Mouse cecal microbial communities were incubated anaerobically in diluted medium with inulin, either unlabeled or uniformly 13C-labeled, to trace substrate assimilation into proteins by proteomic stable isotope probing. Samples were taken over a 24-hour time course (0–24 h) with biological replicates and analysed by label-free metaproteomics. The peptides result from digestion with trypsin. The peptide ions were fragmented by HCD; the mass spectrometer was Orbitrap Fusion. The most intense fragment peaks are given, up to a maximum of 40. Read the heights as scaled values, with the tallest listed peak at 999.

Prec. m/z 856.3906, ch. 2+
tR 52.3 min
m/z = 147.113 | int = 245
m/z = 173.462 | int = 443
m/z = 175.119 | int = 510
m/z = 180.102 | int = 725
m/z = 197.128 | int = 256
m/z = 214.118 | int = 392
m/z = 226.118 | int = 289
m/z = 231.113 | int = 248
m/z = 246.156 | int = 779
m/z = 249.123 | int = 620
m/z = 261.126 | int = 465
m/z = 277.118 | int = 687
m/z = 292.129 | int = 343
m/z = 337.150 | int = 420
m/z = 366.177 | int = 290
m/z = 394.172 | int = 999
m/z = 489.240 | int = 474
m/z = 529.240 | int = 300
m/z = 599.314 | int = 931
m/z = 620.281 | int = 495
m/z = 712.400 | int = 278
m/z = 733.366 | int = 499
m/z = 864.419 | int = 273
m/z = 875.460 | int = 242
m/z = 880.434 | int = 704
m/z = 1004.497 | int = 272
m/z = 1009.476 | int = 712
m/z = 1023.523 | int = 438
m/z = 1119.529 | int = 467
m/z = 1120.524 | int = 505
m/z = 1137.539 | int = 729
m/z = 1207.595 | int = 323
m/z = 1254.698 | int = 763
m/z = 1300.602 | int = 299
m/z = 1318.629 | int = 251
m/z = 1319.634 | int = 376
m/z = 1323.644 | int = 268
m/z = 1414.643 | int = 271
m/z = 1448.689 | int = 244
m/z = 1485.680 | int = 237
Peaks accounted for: none
Interpretation: unassigned